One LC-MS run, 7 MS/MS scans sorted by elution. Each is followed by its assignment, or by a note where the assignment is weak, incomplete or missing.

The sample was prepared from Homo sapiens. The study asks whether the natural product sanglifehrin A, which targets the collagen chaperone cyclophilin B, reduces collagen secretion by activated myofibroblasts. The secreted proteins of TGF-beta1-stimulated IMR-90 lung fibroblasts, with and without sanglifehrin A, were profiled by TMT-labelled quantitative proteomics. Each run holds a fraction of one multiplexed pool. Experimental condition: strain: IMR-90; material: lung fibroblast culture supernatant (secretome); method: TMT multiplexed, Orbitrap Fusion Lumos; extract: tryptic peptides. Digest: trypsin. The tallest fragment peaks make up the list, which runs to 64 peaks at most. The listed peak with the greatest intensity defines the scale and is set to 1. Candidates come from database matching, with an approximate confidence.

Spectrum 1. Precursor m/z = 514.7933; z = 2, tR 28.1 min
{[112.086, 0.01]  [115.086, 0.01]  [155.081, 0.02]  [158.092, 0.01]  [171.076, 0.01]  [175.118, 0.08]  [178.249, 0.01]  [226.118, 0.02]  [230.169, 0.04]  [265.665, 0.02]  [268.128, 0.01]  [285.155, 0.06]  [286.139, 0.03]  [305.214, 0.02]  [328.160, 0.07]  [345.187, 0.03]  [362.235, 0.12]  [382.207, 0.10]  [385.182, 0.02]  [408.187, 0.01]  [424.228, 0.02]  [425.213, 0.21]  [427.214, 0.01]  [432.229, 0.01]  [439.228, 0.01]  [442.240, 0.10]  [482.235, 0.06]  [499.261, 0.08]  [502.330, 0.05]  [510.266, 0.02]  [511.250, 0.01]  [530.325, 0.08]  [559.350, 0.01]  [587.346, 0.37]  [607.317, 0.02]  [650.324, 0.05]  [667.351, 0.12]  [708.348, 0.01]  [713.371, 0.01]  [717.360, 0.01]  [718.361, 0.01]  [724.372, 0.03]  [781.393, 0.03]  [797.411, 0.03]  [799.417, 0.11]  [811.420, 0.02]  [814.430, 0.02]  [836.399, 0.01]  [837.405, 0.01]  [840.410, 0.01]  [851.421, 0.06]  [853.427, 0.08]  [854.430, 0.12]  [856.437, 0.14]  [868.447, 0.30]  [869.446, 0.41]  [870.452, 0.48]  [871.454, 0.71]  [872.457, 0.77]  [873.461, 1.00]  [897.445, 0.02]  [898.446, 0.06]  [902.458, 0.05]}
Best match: (tmtpro)-GPAGPP(ox)GR [moderate, 75%]
Annotated peaks:
{[112.086, 0.01] [imm R-NH3]  [115.086, 0.01] [n/a]  [155.081, 0.02] [n/a]  [158.092, 0.01] [y1-NH3+]  [171.076, 0.01] [n/a]  [175.118, 0.08] [y1+]  [178.249, 0.01] [n/a]  [226.118, 0.02] [PAG internal]  [230.169, 0.04] [n/a]  [265.665, 0.02] [n/a]  [268.128, 0.01] [GPP(ox) internal]  [285.155, 0.06] [n/a]  [286.139, 0.03] [n/a]  [305.214, 0.02] [tag ion]  [328.160, 0.07] [y3-NH3+]  [345.187, 0.03] [y3+]  [362.235, 0.12] [b1+]  [382.207, 0.10] [n/a]  [385.182, 0.02] [n/a]  [408.187, 0.01] [n/a]  [424.228, 0.02] [y4-H2O+]  [425.213, 0.21] [y4-NH3+]  [427.214, 0.01] [n/a]  [432.229, 0.01] [n/a]  [439.228, 0.01] [n/a]  [442.240, 0.10] [y4+]  [482.235, 0.06] [y5-NH3+]  [499.261, 0.08] [y5+]  [502.330, 0.05] [a3+]  [510.266, 0.02] [n/a]  [511.250, 0.01] [n/a]  [530.325, 0.08] [b3+]  [559.350, 0.01] [a4+]  [587.346, 0.37] [b4+]  [607.317, 0.02] [n/a]  [650.324, 0.05] [y7-NH3+]  [667.351, 0.12] [y7+]  [708.348, 0.01] [n/a]  [713.371, 0.01] [n/a]  [717.360, 0.01] [n/a]  [718.361, 0.01] [n/a]  [724.372, 0.03] [n/a]  [781.393, 0.03] [n/a]  [797.411, 0.03] [n/a]  [799.417, 0.11] [n/a]  [811.420, 0.02] [n/a]  [814.430, 0.02] [n/a]  [836.399, 0.01] [n/a]  [837.405, 0.01] [n/a]  [840.410, 0.01] [n/a]  [851.421, 0.06] [n/a]  [853.427, 0.08] [n/a]  [854.430, 0.12] [n/a]  [856.437, 0.14] [n/a]  [868.447, 0.30] [n/a]  [869.446, 0.41] [n/a]  [870.452, 0.48] [n/a]  [871.454, 0.71] [n/a]  [872.457, 0.77] [n/a]  [873.461, 1.00] [n/a]  [897.445, 0.02] [n/a]  [898.446, 0.06] [n/a]  [902.458, 0.05] [n/a]}

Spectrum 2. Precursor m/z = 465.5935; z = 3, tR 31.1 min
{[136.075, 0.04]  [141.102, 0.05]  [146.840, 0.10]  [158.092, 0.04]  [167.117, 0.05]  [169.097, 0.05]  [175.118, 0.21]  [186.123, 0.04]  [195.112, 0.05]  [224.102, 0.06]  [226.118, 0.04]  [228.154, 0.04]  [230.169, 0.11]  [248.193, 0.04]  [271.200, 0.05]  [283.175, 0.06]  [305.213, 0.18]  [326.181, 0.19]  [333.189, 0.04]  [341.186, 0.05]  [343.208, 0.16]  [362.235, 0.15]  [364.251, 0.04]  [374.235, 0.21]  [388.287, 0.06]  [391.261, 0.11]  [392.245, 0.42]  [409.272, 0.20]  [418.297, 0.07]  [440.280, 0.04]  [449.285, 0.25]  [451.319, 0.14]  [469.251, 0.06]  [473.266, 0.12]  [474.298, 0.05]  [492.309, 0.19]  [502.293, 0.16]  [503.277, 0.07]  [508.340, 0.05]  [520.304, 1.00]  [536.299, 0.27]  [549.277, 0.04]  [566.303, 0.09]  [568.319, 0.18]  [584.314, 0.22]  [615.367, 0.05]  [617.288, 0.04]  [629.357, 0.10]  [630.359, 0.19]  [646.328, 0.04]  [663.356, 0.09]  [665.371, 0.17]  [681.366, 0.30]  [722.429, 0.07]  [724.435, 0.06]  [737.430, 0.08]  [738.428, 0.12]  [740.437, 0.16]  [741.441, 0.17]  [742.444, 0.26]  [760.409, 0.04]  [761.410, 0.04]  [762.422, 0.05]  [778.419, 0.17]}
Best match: (tmtpro)-SQPPPP(ox)QPAR [low, 55%]; or (tmtpro)-SQPPP(ox)PQPAR [very low, 10%]
Annotated peaks, taking the likeliest candidate:
{[136.075, 0.04] [n/a]  [141.102, 0.05] [PA-CO internal]  [146.840, 0.10] [n/a]  [158.092, 0.04] [y1-NH3+]  [167.117, 0.05] [PP-CO internal]  [169.097, 0.05] [PA internal]  [175.118, 0.21] [y1+]  [186.123, 0.04] [n/a]  [195.112, 0.05] [PP internal]  [224.102, 0.06] [n/a]  [226.118, 0.04] [QP internal]  [228.154, 0.04] [n/a]  [230.169, 0.11] [n/a]  [248.193, 0.04] [n/a]  [271.200, 0.05] [n/a]  [283.175, 0.06] [n/a]  [305.213, 0.18] [tag ion]  [326.181, 0.19] [y3-NH3+]  [333.189, 0.04] [n/a]  [341.186, 0.05] [y6++]  [343.208, 0.16] [y3+]  [362.235, 0.15] [n/a]  [364.251, 0.04] [a1+]  [374.235, 0.21] [n/a]  [388.287, 0.06] [n/a]  [391.261, 0.11] [n/a]  [392.245, 0.42] [b1+]  [409.272, 0.20] [n/a]  [418.297, 0.07] [n/a]  [440.280, 0.04] [n/a]  [449.285, 0.25] [n/a]  [451.319, 0.14] [n/a]  [469.251, 0.06] [n/a]  [473.266, 0.12] [n/a]  [474.298, 0.05] [n/a]  [492.309, 0.19] [a2+]  [502.293, 0.16] [b2-H2O+]  [503.277, 0.07] [b2-NH3+]  [508.340, 0.05] [n/a]  [520.304, 1.00] [b2+]  [536.299, 0.27] [n/a]  [549.277, 0.04] [n/a]  [566.303, 0.09] [n/a]  [568.319, 0.18] [n/a]  [584.314, 0.22] [y5+]  [615.367, 0.05] [n/a]  [617.288, 0.04] [n/a]  [629.357, 0.10] [n/a]  [630.359, 0.19] [n/a]  [646.328, 0.04] [n/a]  [663.356, 0.09] [n/a]  [665.371, 0.17] [n/a]  [681.366, 0.30] [y6+]  [722.429, 0.07] [n/a]  [724.435, 0.06] [n/a]  [737.430, 0.08] [n/a]  [738.428, 0.12] [n/a]  [740.437, 0.16] [n/a]  [741.441, 0.17] [n/a]  [742.444, 0.26] [n/a]  [760.409, 0.04] [n/a]  [761.410, 0.04] [n/a]  [762.422, 0.05] [n/a]  [778.419, 0.17] [y7+]}

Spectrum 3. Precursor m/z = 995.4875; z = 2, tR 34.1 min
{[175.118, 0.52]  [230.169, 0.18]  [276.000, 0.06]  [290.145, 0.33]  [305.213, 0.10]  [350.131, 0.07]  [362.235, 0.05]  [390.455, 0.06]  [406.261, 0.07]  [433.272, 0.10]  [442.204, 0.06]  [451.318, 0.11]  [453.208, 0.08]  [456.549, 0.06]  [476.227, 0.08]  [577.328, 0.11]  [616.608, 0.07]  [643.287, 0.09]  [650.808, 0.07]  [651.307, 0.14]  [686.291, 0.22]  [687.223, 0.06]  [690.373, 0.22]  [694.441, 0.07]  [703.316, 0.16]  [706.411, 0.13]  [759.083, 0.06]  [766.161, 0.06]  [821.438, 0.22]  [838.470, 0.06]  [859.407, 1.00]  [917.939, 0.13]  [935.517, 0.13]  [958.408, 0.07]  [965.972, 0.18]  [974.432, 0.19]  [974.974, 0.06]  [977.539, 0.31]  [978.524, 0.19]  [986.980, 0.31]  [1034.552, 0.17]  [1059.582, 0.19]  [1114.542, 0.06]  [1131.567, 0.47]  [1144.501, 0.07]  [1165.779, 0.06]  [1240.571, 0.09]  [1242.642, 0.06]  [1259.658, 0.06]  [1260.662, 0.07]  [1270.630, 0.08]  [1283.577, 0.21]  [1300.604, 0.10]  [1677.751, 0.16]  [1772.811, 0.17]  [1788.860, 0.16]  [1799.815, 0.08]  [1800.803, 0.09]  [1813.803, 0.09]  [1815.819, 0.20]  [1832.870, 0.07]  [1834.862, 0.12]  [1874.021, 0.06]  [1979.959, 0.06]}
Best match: (tmtpro)-GAAGEP(ox)GRDGVP(ox)GGP(ox)GMR [very low, 35%]
Annotated peaks:
{[175.118, 0.52] [y1+]  [230.169, 0.18] [n/a]  [276.000, 0.06] [n/a]  [290.145, 0.33] [n/a]  [305.213, 0.10] [tag ion]  [350.131, 0.07] [n/a]  [362.235, 0.05] [b1+]  [390.455, 0.06] [n/a]  [406.261, 0.07] [n/a]  [433.272, 0.10] [b2+]  [442.204, 0.06] [P(ox)GRD internal]  [451.318, 0.11] [n/a]  [453.208, 0.08] [n/a]  [456.549, 0.06] [n/a]  [476.227, 0.08] [y4+]  [577.328, 0.11] [n/a]  [616.608, 0.07] [n/a]  [643.287, 0.09] [n/a]  [650.808, 0.07] [y13++]  [651.307, 0.14] [n/a]  [686.291, 0.22] [y7-NH3+]  [687.223, 0.06] [n/a]  [690.373, 0.22] [b5+]  [694.441, 0.07] [n/a]  [703.316, 0.16] [y7+]  [706.411, 0.13] [n/a]  [759.083, 0.06] [n/a]  [766.161, 0.06] [n/a]  [821.438, 0.22] [n/a]  [838.470, 0.06] [n/a]  [859.407, 1.00] [y9+]  [917.939, 0.13] [n/a]  [935.517, 0.13] [n/a]  [958.408, 0.07] [n/a]  [965.972, 0.18] [n/a]  [974.432, 0.19] [y10+]  [974.974, 0.06] [n/a]  [977.539, 0.31] [n/a]  [978.524, 0.19] [n/a]  [986.980, 0.31] [parent-NH3++]  [1034.552, 0.17] [n/a]  [1059.582, 0.19] [n/a]  [1114.542, 0.06] [b9-NH3+]  [1131.567, 0.47] [b9+]  [1144.501, 0.07] [n/a]  [1165.779, 0.06] [n/a]  [1240.571, 0.09] [n/a]  [1242.642, 0.06] [n/a]  [1259.658, 0.06] [n/a]  [1260.662, 0.07] [n/a]  [1270.630, 0.08] [b11-NH3+]  [1283.577, 0.21] [y13-NH3+]  [1300.604, 0.10] [y13+]  [1677.751, 0.16] [n/a]  [1772.811, 0.17] [n/a]  [1788.860, 0.16] [n/a]  [1799.815, 0.08] [n/a]  [1800.803, 0.09] [n/a]  [1813.803, 0.09] [n/a]  [1815.819, 0.20] [n/a]  [1832.870, 0.07] [n/a]  [1834.862, 0.12] [n/a]  [1874.021, 0.06] [n/a]  [1979.959, 0.06] [n/a]}

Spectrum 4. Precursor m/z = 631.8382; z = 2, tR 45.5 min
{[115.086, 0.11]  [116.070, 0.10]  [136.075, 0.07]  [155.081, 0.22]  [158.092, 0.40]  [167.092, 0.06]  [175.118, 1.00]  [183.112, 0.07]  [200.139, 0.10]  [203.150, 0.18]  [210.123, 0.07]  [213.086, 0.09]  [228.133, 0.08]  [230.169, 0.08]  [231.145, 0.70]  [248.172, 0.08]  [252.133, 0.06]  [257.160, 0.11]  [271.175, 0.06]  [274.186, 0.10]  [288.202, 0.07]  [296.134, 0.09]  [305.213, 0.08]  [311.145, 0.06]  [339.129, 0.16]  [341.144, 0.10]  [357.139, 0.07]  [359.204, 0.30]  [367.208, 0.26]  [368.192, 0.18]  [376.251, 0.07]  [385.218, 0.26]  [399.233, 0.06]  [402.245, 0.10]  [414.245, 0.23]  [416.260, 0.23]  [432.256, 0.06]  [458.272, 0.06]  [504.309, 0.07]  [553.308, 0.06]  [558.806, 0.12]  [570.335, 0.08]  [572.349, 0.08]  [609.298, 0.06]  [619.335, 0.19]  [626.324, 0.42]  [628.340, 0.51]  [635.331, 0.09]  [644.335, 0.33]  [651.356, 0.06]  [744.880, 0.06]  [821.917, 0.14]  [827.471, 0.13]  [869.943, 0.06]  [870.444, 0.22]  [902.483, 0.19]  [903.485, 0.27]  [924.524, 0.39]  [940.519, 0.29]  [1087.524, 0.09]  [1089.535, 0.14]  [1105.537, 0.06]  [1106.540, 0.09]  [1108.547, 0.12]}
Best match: (tmtpro)-AQDP(ox)DQLR [moderate, 65%]
Annotated peaks:
{[115.086, 0.11] [n/a]  [116.070, 0.10] [n/a]  [136.075, 0.07] [n/a]  [155.081, 0.22] [n/a]  [158.092, 0.40] [y1-NH3+]  [167.092, 0.06] [n/a]  [175.118, 1.00] [y1+]  [183.112, 0.07] [n/a]  [200.139, 0.10] [n/a]  [203.150, 0.18] [n/a]  [210.123, 0.07] [n/a]  [213.086, 0.09] [n/a]  [228.133, 0.08] [n/a]  [230.169, 0.08] [n/a]  [231.145, 0.70] [n/a]  [248.172, 0.08] [n/a]  [252.133, 0.06] [n/a]  [257.160, 0.11] [n/a]  [271.175, 0.06] [y2-NH3+]  [274.186, 0.10] [n/a]  [288.202, 0.07] [y2+]  [296.134, 0.09] [n/a]  [305.213, 0.08] [tag ion]  [311.145, 0.06] [n/a]  [339.129, 0.16] [n/a]  [341.144, 0.10] [n/a]  [357.139, 0.07] [QDP(ox) internal]  [359.204, 0.30] [n/a]  [367.208, 0.26] [n/a]  [368.192, 0.18] [n/a]  [376.251, 0.07] [b1+]  [385.218, 0.26] [n/a]  [399.233, 0.06] [y3-NH3+]  [402.245, 0.10] [n/a]  [414.245, 0.23] [n/a]  [416.260, 0.23] [y3+]  [432.256, 0.06] [n/a]  [458.272, 0.06] [n/a]  [504.309, 0.07] [b2+]  [553.308, 0.06] [n/a]  [558.806, 0.12] [n/a]  [570.335, 0.08] [n/a]  [572.349, 0.08] [n/a]  [609.298, 0.06] [n/a]  [619.335, 0.19] [b3+]  [626.324, 0.42] [y5-H2O+]  [628.340, 0.51] [n/a]  [635.331, 0.09] [n/a]  [644.335, 0.33] [y5+]  [651.356, 0.06] [n/a]  [744.880, 0.06] [n/a]  [821.917, 0.14] [n/a]  [827.471, 0.13] [n/a]  [869.943, 0.06] [n/a]  [870.444, 0.22] [n/a]  [902.483, 0.19] [n/a]  [903.485, 0.27] [n/a]  [924.524, 0.39] [n/a]  [940.519, 0.29] [n/a]  [1087.524, 0.09] [n/a]  [1089.535, 0.14] [n/a]  [1105.537, 0.06] [n/a]  [1106.540, 0.09] [n/a]  [1108.547, 0.12] [n/a]}

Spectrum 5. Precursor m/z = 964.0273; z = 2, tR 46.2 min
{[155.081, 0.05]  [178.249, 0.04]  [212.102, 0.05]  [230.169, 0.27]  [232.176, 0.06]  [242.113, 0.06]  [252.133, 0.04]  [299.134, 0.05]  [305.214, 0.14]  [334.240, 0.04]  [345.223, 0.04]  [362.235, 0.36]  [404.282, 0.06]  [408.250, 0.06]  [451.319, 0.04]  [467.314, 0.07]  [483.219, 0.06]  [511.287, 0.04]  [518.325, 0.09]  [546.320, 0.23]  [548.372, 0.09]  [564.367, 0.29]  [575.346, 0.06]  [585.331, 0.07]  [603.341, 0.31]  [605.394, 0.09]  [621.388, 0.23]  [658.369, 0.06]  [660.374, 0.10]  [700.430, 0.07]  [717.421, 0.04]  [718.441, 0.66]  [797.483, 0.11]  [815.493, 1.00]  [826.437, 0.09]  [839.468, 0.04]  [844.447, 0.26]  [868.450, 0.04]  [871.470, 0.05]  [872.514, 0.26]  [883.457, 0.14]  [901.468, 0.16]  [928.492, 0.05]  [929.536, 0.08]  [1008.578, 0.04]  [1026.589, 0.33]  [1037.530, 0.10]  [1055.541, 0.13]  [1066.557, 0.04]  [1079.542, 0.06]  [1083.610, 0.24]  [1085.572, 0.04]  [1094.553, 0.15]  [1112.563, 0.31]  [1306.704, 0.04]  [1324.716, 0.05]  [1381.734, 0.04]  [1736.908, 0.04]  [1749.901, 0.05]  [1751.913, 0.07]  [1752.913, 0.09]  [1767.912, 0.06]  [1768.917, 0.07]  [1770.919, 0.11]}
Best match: (tmtpro)-GPSGP(ox)QGPGGPP(ox)GPK(tmtpro) [low, 60%]; or (tmtpro)-GPSGP(ox)QGPGGPPGP(ox)K(tmtpro) [very low, 10%]
Annotated peaks, taking the likeliest candidate:
{[155.081, 0.05] [GP internal]  [178.249, 0.04] [n/a]  [212.102, 0.05] [GPG internal]  [230.169, 0.27] [n/a]  [232.176, 0.06] [n/a]  [242.113, 0.06] [P(ox)Q internal]  [252.133, 0.04] [n/a]  [299.134, 0.05] [GP(ox)Q internal]  [305.214, 0.14] [tag ion]  [334.240, 0.04] [a1+]  [345.223, 0.04] [n/a]  [362.235, 0.36] [b1+]  [404.282, 0.06] [n/a]  [408.250, 0.06] [n/a]  [451.319, 0.04] [y1+]  [467.314, 0.07] [n/a]  [483.219, 0.06] [PSGP(ox)Q internal]  [511.287, 0.04] [n/a]  [518.325, 0.09] [a3+]  [546.320, 0.23] [b3+]  [548.372, 0.09] [y2+]  [564.367, 0.29] [n/a]  [575.346, 0.06] [a4+]  [585.331, 0.07] [b4-H2O+]  [603.341, 0.31] [b4+]  [605.394, 0.09] [y3+]  [621.388, 0.23] [n/a]  [658.369, 0.06] [n/a]  [660.374, 0.10] [n/a]  [700.430, 0.07] [y4-H2O+]  [717.421, 0.04] [n/a]  [718.441, 0.66] [y4+]  [797.483, 0.11] [n/a]  [815.493, 1.00] [y5+]  [826.437, 0.09] [b6-H2O+]  [839.468, 0.04] [n/a]  [844.447, 0.26] [b6+]  [868.450, 0.04] [n/a]  [871.470, 0.05] [n/a]  [872.514, 0.26] [y6+]  [883.457, 0.14] [b7-H2O+]  [901.468, 0.16] [b7+]  [928.492, 0.05] [n/a]  [929.536, 0.08] [y7+]  [1008.578, 0.04] [n/a]  [1026.589, 0.33] [y8+]  [1037.530, 0.10] [b9-H2O+]  [1055.541, 0.13] [b9+]  [1066.557, 0.04] [n/a]  [1079.542, 0.06] [n/a]  [1083.610, 0.24] [y9+]  [1085.572, 0.04] [n/a]  [1094.553, 0.15] [b10-H2O+]  [1112.563, 0.31] [b10+]  [1306.704, 0.04] [n/a]  [1324.716, 0.05] [y11+]  [1381.734, 0.04] [y12+]  [1736.908, 0.04] [n/a]  [1749.901, 0.05] [n/a]  [1751.913, 0.07] [n/a]  [1752.913, 0.09] [n/a]  [1767.912, 0.06] [n/a]  [1768.917, 0.07] [n/a]  [1770.919, 0.11] [n/a]}

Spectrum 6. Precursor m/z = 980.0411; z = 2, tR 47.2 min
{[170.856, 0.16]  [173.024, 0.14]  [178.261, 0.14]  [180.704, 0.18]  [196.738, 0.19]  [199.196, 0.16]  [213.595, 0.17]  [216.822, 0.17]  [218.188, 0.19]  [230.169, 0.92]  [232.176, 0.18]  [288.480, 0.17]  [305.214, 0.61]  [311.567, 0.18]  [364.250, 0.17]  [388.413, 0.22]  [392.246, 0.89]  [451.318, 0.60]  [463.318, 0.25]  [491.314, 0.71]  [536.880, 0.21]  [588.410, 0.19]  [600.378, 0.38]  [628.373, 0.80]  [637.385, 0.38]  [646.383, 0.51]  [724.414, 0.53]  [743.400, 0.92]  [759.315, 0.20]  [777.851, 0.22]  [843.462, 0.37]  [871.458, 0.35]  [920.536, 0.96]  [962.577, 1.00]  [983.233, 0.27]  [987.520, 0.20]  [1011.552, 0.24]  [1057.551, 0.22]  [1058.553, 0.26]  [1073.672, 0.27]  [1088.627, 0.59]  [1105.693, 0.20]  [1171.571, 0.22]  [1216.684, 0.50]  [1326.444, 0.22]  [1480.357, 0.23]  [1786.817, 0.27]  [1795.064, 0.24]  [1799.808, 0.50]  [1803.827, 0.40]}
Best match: (tmtpro)-SVHN(deam)GAPAPVSGEK(tmtpro) [high, 90%]
Calculated mass: 1958.0718 Da; Share of listed intensity explained: 49%; Bond coverage: 9 of 13; Protein's organism: Homo sapiens
Annotated peaks:
{[170.856, 0.16] [n/a]  [173.024, 0.14] [n/a]  [178.261, 0.14] [n/a]  [180.704, 0.18] [n/a]  [196.738, 0.19] [n/a]  [199.196, 0.16] [n/a]  [213.595, 0.17] [n/a]  [216.822, 0.17] [n/a]  [218.188, 0.19] [n/a]  [230.169, 0.92] [n/a]  [232.176, 0.18] [n/a]  [288.480, 0.17] [n/a]  [305.214, 0.61] [tag ion]  [311.567, 0.18] [n/a]  [364.250, 0.17] [a1+]  [388.413, 0.22] [n/a]  [392.246, 0.89] [b1+]  [451.318, 0.60] [y1+]  [463.318, 0.25] [a2+]  [491.314, 0.71] [b2+]  [536.880, 0.21] [n/a]  [588.410, 0.19] [n/a]  [600.378, 0.38] [a3+]  [628.373, 0.80] [b3+]  [637.385, 0.38] [y3+]  [646.383, 0.51] [n/a]  [724.414, 0.53] [y4+]  [743.400, 0.92] [b4+]  [759.315, 0.20] [n/a]  [777.851, 0.22] [n/a]  [843.462, 0.37] [a6+]  [871.458, 0.35] [b6+]  [920.536, 0.96] [y6+]  [962.577, 1.00] [n/a]  [983.233, 0.27] [n/a]  [987.520, 0.20] [n/a]  [1011.552, 0.24] [n/a]  [1057.551, 0.22] [n/a]  [1058.553, 0.26] [n/a]  [1073.672, 0.27] [n/a]  [1088.627, 0.59] [y8+]  [1105.693, 0.20] [n/a]  [1171.571, 0.22] [n/a]  [1216.684, 0.50] [y10+]  [1326.444, 0.22] [n/a]  [1480.357, 0.23] [n/a]  [1786.817, 0.27] [n/a]  [1795.064, 0.24] [n/a]  [1799.808, 0.50] [n/a]  [1803.827, 0.40] [n/a]}

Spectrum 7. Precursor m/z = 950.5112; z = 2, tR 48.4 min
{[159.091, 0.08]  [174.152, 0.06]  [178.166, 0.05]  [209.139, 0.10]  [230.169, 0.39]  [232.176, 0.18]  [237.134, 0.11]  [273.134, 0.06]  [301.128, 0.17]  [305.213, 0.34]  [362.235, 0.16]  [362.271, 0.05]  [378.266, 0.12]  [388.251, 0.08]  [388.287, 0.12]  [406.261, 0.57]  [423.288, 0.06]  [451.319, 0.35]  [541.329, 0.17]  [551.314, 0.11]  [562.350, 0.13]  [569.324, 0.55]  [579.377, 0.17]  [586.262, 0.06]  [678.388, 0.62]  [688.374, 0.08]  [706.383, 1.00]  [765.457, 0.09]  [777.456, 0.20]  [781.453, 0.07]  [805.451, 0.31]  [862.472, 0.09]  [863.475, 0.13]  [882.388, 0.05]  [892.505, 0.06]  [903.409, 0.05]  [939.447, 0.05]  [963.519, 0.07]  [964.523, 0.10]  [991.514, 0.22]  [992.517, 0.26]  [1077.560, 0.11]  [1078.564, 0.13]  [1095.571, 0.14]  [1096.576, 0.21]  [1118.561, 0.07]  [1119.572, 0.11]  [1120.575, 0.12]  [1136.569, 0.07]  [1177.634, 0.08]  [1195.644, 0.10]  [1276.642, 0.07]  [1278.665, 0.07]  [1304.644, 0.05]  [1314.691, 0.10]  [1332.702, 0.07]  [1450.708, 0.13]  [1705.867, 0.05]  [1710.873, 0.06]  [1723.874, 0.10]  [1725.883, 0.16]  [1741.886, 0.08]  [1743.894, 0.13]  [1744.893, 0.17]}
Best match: (tmtpro)-TYHVGEQW(ox)QK(tmtpro) [high, 90%]
Calculated mass: 1899.0136 Da; Share of listed intensity explained: 65%; Bond coverage: 9 of 9; Protein's organism: Homo sapiens
Annotated peaks:
{[159.091, 0.08] [imm W]  [174.152, 0.06] [n/a]  [178.166, 0.05] [n/a]  [209.139, 0.10] [HV-CO internal]  [230.169, 0.39] [n/a]  [232.176, 0.18] [n/a]  [237.134, 0.11] [HV internal]  [273.134, 0.06] [YH-CO internal]  [301.128, 0.17] [YH internal]  [305.213, 0.34] [tag ion]  [362.235, 0.16] [n/a]  [362.271, 0.05] [n/a]  [378.266, 0.12] [a1+]  [388.251, 0.08] [n/a]  [388.287, 0.12] [n/a]  [406.261, 0.57] [b1+]  [423.288, 0.06] [n/a]  [451.319, 0.35] [y1+]  [541.329, 0.17] [a2+]  [551.314, 0.11] [b2-H2O+]  [562.350, 0.13] [y2-NH3+]  [569.324, 0.55] [b2+]  [579.377, 0.17] [y2+]  [586.262, 0.06] [n/a]  [678.388, 0.62] [a3+]  [688.374, 0.08] [b3-H2O+]  [706.383, 1.00] [b3+]  [765.457, 0.09] [n/a]  [777.456, 0.20] [a4+]  [781.453, 0.07] [y3+]  [805.451, 0.31] [b4+]  [862.472, 0.09] [b5+]  [863.475, 0.13] [n/a]  [882.388, 0.05] [n/a]  [892.505, 0.06] [n/a]  [903.409, 0.05] [n/a]  [939.447, 0.05] [n/a]  [963.519, 0.07] [a6+]  [964.523, 0.10] [n/a]  [991.514, 0.22] [b6+]  [992.517, 0.26] [b6+ 13C]  [1077.560, 0.11] [y6-H2O+]  [1078.564, 0.13] [y6-H2O+ 13C]  [1095.571, 0.14] [y6+]  [1096.576, 0.21] [n/a]  [1118.561, 0.07] [n/a]  [1119.572, 0.11] [b7+]  [1120.575, 0.12] [b7+ 13C]  [1136.569, 0.07] [n/a]  [1177.634, 0.08] [n/a]  [1195.644, 0.10] [n/a]  [1276.642, 0.07] [n/a]  [1278.665, 0.07] [n/a]  [1304.644, 0.05] [n/a]  [1314.691, 0.10] [n/a]  [1332.702, 0.07] [n/a]  [1450.708, 0.13] [n/a]  [1705.867, 0.05] [n/a]  [1710.873, 0.06] [n/a]  [1723.874, 0.10] [n/a]  [1725.883, 0.16] [n/a]  [1741.886, 0.08] [n/a]  [1743.894, 0.13] [n/a]  [1744.893, 0.17] [n/a]}